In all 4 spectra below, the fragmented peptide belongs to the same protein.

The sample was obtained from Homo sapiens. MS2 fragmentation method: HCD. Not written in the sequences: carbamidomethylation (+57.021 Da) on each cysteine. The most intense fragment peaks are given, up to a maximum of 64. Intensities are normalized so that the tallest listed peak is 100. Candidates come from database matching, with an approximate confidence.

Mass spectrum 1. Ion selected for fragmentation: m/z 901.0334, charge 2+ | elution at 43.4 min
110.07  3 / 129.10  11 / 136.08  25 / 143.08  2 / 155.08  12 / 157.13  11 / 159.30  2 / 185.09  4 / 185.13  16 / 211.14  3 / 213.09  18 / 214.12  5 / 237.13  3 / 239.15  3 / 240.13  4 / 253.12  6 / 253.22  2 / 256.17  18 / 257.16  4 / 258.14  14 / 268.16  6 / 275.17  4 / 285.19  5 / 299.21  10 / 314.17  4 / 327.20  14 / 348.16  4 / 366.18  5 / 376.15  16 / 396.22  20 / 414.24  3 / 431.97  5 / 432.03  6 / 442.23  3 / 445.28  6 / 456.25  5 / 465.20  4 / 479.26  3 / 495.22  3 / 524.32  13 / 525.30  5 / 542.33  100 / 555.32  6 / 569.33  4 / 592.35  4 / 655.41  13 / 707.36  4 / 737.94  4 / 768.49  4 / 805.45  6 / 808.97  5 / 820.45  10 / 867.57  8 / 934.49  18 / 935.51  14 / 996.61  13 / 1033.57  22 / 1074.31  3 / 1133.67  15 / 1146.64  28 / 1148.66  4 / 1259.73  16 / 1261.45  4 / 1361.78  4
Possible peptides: {"IAAAIEVHEVLLPGLQK": 0.99}
Annotation:
| m/z | ion |
|---|---|
| 275.17 | y2 |
| 445.28 | y4 |
| 542.33 | y5 |
| 655.41 | y6 |
| 768.49 | y7 |
| 867.57 | y8 |
| 996.61 | y9 |
| 1133.67 | y10 |
| 1361.78 | y12 |
| 737.94 | y13²⁺ |
| 808.97 | y15²⁺ |
| 185.13 | b2 |
| 256.17 | b3 |
| 327.20 | b4 |
| 569.33 | b6 |
| 805.45 | b8 |
| 934.49 | b9 |
| 1033.57 | b10 |
| 1146.64 | b11 |
| 1259.73 | b12 |
| 129.10 | y1-H2O |
| 257.16 | y2-H2O |
| 258.14 | y2-NH3 |
| 525.30 | y5-NH3 |
| 157.13 | a2 |
| 299.21 | a4 |
| 143.08 | int(AA) |
| 155.08 | int(PG) |
| 211.14 | int(LP) |
| 214.12 | int(AAA) |
| 237.13 | int(VH) |
| 268.16 | int(LPG) |
| 314.17 | int(AIE) |
| 348.16 | int(EVH-H2O) |
| 366.18 | int(EVH) |
| 396.22 | int(PGLQ) |
| 479.26 | int(IEVH) |
| 495.22 | int(EVHE) |
| 110.07 | imm. H |

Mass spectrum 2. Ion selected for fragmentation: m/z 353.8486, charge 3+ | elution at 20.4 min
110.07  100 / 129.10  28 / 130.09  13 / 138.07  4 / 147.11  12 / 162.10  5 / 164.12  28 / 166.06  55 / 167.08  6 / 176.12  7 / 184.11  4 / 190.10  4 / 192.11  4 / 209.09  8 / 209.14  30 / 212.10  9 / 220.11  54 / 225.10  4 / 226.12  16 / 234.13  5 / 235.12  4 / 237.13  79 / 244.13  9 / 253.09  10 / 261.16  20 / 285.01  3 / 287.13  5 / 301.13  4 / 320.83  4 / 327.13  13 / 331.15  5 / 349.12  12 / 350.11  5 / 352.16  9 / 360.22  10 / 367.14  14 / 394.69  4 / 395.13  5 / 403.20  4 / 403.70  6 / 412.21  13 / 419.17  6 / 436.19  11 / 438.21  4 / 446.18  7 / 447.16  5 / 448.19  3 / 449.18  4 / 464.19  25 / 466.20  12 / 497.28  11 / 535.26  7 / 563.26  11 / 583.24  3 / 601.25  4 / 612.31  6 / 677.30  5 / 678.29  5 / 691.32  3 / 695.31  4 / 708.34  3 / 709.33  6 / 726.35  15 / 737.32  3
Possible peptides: {"VHPNDHVNK": 0.99}
Annotation:
| m/z | ion |
|---|---|
| 147.11 | y1 |
| 261.16 | y2 |
| 360.22 | y3 |
| 497.28 | y4 |
| 612.31 | y5 |
| 726.35 | y6 |
| 412.21 | y7²⁺ |
| 320.83 | y8³⁺ |
| 237.13 | b2 |
| 563.26 | b5 |
| 129.10 | y1-H2O |
| 130.09 | y1-NH3 |
| 244.13 | y2-NH3 |
| 708.34 | y6-H2O |
| 709.33 | y6-NH3 |
| 403.20 | y7-H2O²⁺ |
| 403.70 | y7-NH3²⁺ |
| 209.14 | a2 |
| 535.26 | a5 |
| 184.11 | int(PN-CO) |
| 212.10 | int(PN) |
| 225.10 | int(DH-CO) |
| 235.12 | int(HP) |
| 253.09 | int(DH) |
| 327.13 | int(PND) |
| 352.16 | int(DHV) |
| 367.14 | int(NDH) |
| 464.19 | int(HPND) |
| 466.20 | int(NDHV) |
| 677.30 | int(PNDHVN) |
| 110.07 | imm. H |

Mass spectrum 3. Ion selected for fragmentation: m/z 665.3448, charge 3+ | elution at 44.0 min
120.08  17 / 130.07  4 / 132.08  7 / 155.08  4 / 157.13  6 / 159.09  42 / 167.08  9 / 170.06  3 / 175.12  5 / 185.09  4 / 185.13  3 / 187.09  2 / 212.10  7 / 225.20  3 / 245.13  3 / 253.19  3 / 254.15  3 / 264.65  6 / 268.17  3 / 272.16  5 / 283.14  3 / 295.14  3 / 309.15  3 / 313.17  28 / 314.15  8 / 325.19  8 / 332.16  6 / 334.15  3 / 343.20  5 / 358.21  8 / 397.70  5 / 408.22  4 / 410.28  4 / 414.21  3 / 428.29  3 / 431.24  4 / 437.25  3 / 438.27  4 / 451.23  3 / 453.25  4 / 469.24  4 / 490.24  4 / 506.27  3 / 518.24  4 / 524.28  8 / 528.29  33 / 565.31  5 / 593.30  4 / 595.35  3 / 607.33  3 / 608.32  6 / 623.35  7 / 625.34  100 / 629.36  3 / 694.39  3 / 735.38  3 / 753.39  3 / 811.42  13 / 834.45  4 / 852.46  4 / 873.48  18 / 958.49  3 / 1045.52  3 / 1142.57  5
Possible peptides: {"ASAPGLGGAAVPSFWPPNAAR": 0.99}
Annotation:
| m/z | ion |
|---|---|
| 175.12 | y1 |
| 431.24 | y4 |
| 528.29 | y5 |
| 264.65 | y5²⁺ |
| 625.34 | y6 |
| 313.17 | y6²⁺ |
| 811.42 | y7 |
| 958.49 | y8 |
| 1045.52 | y9 |
| 1142.57 | y10 |
| 753.39 | b10 |
| 852.46 | b11 |
| 414.21 | y4-NH3 |
| 608.32 | y6-NH3 |
| 397.70 | y7-NH3²⁺ |
| 212.10 | b3-H2O |
| 309.15 | b4-H2O |
| 593.30 | b8-H2O |
| 735.38 | b10-H2O |
| 155.08 | int(PG) |
| 167.08 | int(PS-H2O) |
| 185.09 | int(PS) |
| 268.17 | int(PGL) |
| 283.14 | int(PNA) |
| 314.15 | int(PSF-H2O) |
| 325.19 | int(PGLG) |
| 332.16 | int(PSF) |
| 334.15 | int(FW) |
| 451.23 | int(PPNAA) |
| 453.25 | int(PGLGGA) |
| 518.24 | int(PSFW) |
| 120.08 | imm. F |
| 159.09 | imm. W |

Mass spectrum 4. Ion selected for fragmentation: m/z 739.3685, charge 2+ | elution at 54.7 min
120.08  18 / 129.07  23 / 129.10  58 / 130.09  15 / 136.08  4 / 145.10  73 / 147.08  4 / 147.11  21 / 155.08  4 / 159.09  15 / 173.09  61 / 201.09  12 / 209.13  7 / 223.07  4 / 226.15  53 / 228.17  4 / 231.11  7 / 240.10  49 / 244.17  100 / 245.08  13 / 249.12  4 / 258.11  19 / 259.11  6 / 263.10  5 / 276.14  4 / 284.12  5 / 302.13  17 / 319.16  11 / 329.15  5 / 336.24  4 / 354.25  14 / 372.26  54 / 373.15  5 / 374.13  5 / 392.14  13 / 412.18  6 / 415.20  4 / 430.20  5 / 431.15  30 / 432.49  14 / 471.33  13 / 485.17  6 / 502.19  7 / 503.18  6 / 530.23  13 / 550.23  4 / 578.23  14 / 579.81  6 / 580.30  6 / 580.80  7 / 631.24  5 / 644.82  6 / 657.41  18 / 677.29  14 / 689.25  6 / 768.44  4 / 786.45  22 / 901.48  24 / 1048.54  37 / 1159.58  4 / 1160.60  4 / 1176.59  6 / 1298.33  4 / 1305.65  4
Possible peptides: {"TAEQFDEWVKPK": 0.99}
Annotation:
| m/z | ion |
|---|---|
| 147.11 | y1 |
| 244.17 | y2 |
| 372.26 | y3 |
| 471.33 | y4 |
| 657.41 | y5 |
| 786.45 | y6 |
| 901.48 | y7 |
| 1048.54 | y8 |
| 1305.65 | y10 |
| 173.09 | b2 |
| 302.13 | b3 |
| 430.20 | b4 |
| 129.10 | y1-H2O |
| 130.09 | y1-NH3 |
| 226.15 | y2-H2O |
| 354.25 | y3-H2O |
| 768.44 | y6-H2O |
| 1159.58 | y9-NH3 |
| 580.30 | y9-NH3²⁺ |
| 155.08 | b2-H2O |
| 284.12 | b3-H2O |
| 412.18 | b4-H2O |
| 145.10 | a2 |
| 201.09 | int(AE) |
| 228.17 | int(VK) |
| 240.10 | int(EQ-H2O) |
| 245.08 | int(DE) |
| 258.11 | int(EQ) |
| 263.10 | int(FD) |
| 276.14 | int(QF) |
| 329.15 | int(AEQ) |
| 374.13 | int(FDE-H2O) |
| 392.14 | int(FDE) |
| 415.20 | int(EWV) |
| 431.15 | int(DEW) |
| 530.23 | int(DEWV) |
| 578.23 | int(FDEW) |
| 120.08 | imm. F |
| 159.09 | imm. W |
| 580.80 | y9-NH3²⁺+i |

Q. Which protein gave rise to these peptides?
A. Fumarate hydratase, mitochondrial (FH, P07954).

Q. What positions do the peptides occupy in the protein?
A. ASAPGLGGAAVPSFWPPNAAR (23-43), VHPNDHVNK (175-183), IAAAIEVHEVLLPGLQK (197-213), TAEQFDEWVKPK (493-504).

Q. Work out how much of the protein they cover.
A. Covered: 59 of 510 residues = 12%.